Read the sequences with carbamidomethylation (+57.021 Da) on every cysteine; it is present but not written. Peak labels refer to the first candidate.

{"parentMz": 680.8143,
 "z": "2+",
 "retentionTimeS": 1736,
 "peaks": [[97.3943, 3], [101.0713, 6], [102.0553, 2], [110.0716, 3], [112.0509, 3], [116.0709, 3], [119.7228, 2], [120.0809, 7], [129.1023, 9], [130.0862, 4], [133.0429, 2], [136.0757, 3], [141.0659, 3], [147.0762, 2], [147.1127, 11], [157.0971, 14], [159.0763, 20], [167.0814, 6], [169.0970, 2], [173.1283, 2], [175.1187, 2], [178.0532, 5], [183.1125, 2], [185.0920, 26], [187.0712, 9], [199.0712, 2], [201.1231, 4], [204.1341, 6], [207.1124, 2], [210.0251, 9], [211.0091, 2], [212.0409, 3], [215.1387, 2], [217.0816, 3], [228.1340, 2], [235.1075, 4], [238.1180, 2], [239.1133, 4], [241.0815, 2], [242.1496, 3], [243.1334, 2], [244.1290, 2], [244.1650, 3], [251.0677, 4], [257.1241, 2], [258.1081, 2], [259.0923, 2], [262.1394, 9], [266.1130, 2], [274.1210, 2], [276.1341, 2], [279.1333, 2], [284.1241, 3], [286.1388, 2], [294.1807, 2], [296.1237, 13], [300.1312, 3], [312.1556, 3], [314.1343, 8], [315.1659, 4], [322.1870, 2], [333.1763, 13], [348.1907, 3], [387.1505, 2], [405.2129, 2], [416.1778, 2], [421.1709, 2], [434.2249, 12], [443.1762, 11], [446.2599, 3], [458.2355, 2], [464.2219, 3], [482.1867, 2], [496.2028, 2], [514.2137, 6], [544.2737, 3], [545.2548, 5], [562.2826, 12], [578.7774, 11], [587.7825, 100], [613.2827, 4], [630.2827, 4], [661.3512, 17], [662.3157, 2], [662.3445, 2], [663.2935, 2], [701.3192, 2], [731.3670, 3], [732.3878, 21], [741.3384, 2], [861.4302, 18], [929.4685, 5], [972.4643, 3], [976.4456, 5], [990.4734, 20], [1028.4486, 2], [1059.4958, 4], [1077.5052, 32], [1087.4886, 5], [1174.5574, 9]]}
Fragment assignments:
imm Q: 101.0713
imm E: 102.0553
y_1-H2O: 129.1023
y_1-NH3: 130.0862
y_1: 147.1127
internal PS-CO: 157.0971
a_2: 159.0763
internal PS-H2O: 167.0814
internal AP: 169.0970
internal PS: 185.0920
b_2: 187.0712
internal SE-H2O: 199.0712
internal SE: 217.0816
internal VQ: 228.1340
internal EE-H2O: 241.0815
y_2-H2O: 244.1290
internal EE: 259.0923
y_2: 262.1394
b_3-H2O: 266.1130
b_3: 284.1241
internal PSE-H2O: 296.1237
internal PSE: 314.1343
y_3-H2O: 315.1659
y_3: 333.1763
internal QTAD: 416.1778
y_4: 434.2249
internal PSEE: 443.1762
b_5-H2O: 482.1867
internal PSEEA: 514.2137
y_5-H2O: 544.2737
y_5-NH3: 545.2548
y_5: 562.2826
y_11-H2O^2: 578.7774
y_11^2: 587.7825
internal PSEEAV: 613.2827
y_6: 661.3512
y_7: 732.3878
y_8: 861.4302
y_9-H2O: 972.4643
y_9: 990.4734
b_10: 1028.4486
y_10-H2O: 1059.4958
y_10: 1077.5052
y_11: 1174.5574
Possible peptides:
  DAPSEEAVQTADK (confident, 99%)
Elemental formula: C55H89N15O25
Calculated mass: 1359.6154 Da
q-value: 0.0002
Source protein: Prefoldin subunit 2 (PLOB_00012853, A0ABN8QYX6)
Species: Porites lobata
Precursor neutral mass: 1359.614 Da
Stretches of unproven order: D1-A2

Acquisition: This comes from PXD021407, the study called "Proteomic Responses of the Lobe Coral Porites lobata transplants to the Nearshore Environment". Organism of origin: Porites lobata. Coral host S9 fraction in 6 M urea, centrifuged to remove zooxanthellae; reduced, alkylated, trypsin-digested; nanoLC C18 (5-35% acetonitrile, 90 min) on Q Exactive, top-20 DDA, triplicate injections, QC every 5th injection. Experimental condition: material: coral fragment; extract: host S9 post-mitochondrial protein fraction, tryptic digest. Protease: trypsin. Instrument used: Q Exactive. Fragmentation used: HCD.